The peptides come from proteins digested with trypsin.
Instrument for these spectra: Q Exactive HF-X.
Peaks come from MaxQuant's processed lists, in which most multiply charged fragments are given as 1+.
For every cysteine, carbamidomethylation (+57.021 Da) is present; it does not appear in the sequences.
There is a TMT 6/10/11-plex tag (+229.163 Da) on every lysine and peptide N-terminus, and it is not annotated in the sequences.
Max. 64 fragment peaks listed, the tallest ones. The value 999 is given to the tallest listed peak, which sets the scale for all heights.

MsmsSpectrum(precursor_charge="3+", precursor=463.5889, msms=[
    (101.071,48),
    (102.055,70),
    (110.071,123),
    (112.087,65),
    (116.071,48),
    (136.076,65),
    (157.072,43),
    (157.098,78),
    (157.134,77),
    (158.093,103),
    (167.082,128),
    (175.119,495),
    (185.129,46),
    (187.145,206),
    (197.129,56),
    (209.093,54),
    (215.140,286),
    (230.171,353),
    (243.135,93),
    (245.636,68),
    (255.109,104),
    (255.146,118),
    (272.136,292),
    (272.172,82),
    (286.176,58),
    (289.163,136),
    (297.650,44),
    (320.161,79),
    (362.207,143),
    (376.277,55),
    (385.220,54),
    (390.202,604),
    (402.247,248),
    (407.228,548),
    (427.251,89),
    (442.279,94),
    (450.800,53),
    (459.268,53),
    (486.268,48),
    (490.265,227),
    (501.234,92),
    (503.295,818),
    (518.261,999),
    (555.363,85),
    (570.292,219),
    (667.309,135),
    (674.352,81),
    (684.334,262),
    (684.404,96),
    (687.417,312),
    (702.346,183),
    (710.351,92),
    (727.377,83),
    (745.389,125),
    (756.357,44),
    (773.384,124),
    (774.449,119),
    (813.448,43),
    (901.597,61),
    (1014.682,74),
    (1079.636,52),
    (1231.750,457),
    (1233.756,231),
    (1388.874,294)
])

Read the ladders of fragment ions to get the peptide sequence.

Given a precursor m/z of 463.5889 and a charge of 3+, the neutral mass equals 1387.745 Da.

From the C-terminus, the y series, with water plus one proton (19.018) as its origin:
y1 175.119: +156.101 = R
y2 289.163: +114.044 = N
y3 402.247: +113.084 = L/I
y4 503.295: +101.048 = T
y6 687.417: +184.122 = a gap consistent with A + L/I
y7 774.449: +87.032 = S
What is left from the last y ion to MH+: 614.30 = a gap, not read here

Reading from the N-terminal end, the b series starts at a proton (1.007):
b1 390.202: +389.195 = C(+57.02) with the terminal +229.16
b2 518.261: +128.059 = Q
b4 702.346: +184.085 = a gap consistent with P + S
b5 773.384: +71.038 = A

From b 518.261, y 774.449 and the neutral mass: 97.05 = P
From b 773.384, y 503.295 and the neutral mass: 113.08 = L/I

CQPSAITLNR, calculated mass 1387.744 Da, is the peptide that was matched. The ladders do not distinguish L from I.

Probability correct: 99%
Interpreted peaks:
175.119,y1
289.163,y2
402.247,y3
503.295,y4
687.417,y6
774.449,y7
390.202,b1
518.261,b2
702.346,b4
773.384,b5
158.093,y1-NH3
272.136,y2-NH3
385.220,y3-NH3
486.268,y4-NH3
427.251,y8-H2O++
501.234,b2-NH3
684.334,b4-H2O
756.357,b5-NH3
362.207,a1
490.265,a2
674.352,a4
745.389,a5
157.134,internal AI-CO
185.129,internal AI
187.145,internal IT-CO
197.129,internal IT-H2O
215.140,internal IT
286.176,internal AIT
101.071,imm(Q)
112.087,imm(R-NH3)
230.171,whole tag